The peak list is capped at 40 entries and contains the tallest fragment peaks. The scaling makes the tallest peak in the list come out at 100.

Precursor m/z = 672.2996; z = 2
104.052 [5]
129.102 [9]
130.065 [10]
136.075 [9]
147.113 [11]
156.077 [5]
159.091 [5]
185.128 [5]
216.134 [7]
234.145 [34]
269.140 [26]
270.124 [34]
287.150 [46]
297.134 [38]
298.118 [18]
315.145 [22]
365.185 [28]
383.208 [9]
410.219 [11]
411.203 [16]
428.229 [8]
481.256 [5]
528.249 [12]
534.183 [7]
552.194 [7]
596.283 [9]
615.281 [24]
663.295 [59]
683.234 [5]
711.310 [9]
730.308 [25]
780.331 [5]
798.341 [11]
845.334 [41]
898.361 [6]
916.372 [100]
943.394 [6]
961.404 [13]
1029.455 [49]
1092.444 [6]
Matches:
* QWIADDSYMSK	99%
Mods: none
Precursor mass error: -1.3 ppm
Bonds covered: 9 of 10
Neutral mass: 1342.585 Da
Peak identities:
104.052 [5] <M immonium>
129.102 [9] <y1-18>
130.065 [10] <?>
136.075 [9] <Y immonium>
147.113 [11] <y1>
156.077 [5] <?>
159.091 [5] <W immonium>
185.128 [5] <int IA>
216.134 [7] <y2-18>
234.145 [34] <y2>
269.140 [26] <?>
270.124 [34] <?>
287.150 [46] <a2>
297.134 [38] <b2-18>
298.118 [18] <b2-17>
315.145 [22] <b2>
365.185 [28] <y3>
383.208 [9] <?>
410.219 [11] <b3-18>
411.203 [16] <b3-17>
428.229 [8] <b3>
481.256 [5] <b4-18>
528.249 [12] <y4>
534.183 [7] <?>
552.194 [7] <?>
596.283 [9] <b5-18>
615.281 [24] <y5>
663.295 [59] <precursor-18^2+>
683.234 [5] <?>
711.310 [9] <b6-18>
730.308 [25] <y6>
780.331 [5] <?>
798.341 [11] <b7-18>
845.334 [41] <y7>
898.361 [6] <y8-18>
916.372 [100] <y8>
943.394 [6] <?>
961.404 [13] <b8-18>
1029.455 [49] <y9>
1092.444 [6] <b9-18>

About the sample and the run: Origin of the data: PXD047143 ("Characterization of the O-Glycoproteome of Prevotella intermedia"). Sample species: Prevotella intermedia ATCC 25611 = DSM 20706. Conditions of this sample: strain: ATCC 25611. The proteins were cleaved with trypsin. The peptides were measured on Orbitrap Fusion Lumos.